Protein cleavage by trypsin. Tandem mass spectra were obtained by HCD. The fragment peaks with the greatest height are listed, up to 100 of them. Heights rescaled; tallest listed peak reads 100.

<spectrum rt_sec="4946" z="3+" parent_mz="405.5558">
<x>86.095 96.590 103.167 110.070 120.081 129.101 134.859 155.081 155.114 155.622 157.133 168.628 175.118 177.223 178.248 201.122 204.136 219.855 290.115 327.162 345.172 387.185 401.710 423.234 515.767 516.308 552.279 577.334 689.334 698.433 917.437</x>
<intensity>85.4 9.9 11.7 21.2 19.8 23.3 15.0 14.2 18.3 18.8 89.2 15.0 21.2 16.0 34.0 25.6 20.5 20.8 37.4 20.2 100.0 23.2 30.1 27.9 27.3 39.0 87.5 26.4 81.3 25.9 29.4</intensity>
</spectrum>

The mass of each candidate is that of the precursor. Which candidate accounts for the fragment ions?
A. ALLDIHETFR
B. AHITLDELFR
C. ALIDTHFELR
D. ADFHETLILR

Selected: A, ALLDIHETFR.

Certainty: 99%
Interpreted peaks:
- 345.172: y5²⁺
- 157.133: a2
- 552.279: y4
- 86.095: imm. L/I
- 689.334: y5
- 401.710: y6²⁺
- 917.437: y7
- 423.234: y3
- 515.767: y8²⁺
- 175.118: y1
- 110.070: imm. H
- 120.081: imm. F